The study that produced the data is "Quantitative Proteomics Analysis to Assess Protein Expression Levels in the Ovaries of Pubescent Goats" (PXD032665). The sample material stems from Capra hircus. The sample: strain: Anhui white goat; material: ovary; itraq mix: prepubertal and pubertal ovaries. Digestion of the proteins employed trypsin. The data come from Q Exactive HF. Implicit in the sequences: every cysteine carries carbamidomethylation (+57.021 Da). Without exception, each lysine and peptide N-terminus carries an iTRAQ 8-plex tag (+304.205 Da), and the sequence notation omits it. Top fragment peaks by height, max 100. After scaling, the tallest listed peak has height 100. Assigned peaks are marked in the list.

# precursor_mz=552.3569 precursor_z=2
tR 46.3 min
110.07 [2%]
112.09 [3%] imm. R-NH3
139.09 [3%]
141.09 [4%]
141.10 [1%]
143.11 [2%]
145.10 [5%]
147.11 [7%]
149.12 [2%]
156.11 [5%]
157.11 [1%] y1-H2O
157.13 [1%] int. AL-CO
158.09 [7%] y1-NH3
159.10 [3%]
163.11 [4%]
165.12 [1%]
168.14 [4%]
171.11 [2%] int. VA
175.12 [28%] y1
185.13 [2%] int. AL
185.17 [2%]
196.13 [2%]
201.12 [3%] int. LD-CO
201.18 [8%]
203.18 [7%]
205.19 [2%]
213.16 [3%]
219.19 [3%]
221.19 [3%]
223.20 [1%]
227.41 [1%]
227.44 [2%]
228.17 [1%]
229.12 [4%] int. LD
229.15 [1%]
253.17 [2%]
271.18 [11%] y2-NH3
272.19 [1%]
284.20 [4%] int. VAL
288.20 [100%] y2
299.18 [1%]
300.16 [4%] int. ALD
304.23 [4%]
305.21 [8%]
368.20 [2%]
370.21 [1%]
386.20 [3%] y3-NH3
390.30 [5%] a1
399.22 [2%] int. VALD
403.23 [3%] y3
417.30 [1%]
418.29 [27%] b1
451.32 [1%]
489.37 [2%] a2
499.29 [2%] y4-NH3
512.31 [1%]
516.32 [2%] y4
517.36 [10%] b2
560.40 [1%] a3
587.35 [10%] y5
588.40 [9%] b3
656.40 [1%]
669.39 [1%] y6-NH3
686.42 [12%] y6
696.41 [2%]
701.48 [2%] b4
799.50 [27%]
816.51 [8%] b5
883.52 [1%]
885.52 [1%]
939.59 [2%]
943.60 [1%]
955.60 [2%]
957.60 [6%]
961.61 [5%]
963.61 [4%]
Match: IVALDLR [95%]
Modified residues: only the fixed ones; Monoisotopic mass: 1102.7017 Da; Error: -2.2 ppm; Share of listed intensity explained: 64%; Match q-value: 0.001; Order taken from the database: none